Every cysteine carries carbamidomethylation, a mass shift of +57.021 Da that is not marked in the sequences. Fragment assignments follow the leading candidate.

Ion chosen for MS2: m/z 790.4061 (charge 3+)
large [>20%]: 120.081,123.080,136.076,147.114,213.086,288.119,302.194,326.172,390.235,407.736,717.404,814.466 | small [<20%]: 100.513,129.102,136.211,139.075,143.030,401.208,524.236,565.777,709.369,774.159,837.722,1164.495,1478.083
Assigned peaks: y1 (147.114), y4 (390.235), y8 (814.466), y8++ (407.736), b3 (288.119), y1-H2O (129.102), internal-PD (213.086), internal-IPD (326.172), imm F (120.081), imm Y (136.076)
Call: TGELFGFQNYEGVIPDIVTAAK
ID confidence: 90%
Next best: none in contention
Modified residues: none
Formula: C109H165N25O34
Monoisotopic mass: 2368.1951 Da
Explained intensity: 56%
Bond coverage: 4 of 21
Taxon: Phaeodactylum tricornutum
Precursor neutral mass: 2368.196 Da

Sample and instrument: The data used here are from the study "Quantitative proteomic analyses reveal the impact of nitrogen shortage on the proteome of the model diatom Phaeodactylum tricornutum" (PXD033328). Taxonomy: Phaeodactylum tricornutum. Experimental condition: strain: Pt1 CCMP2561; material: cells; time: 7 days. Enzyme used for proteolysis: trypsin. How were the spectra acquired? On Q Exactive HF, using HCD.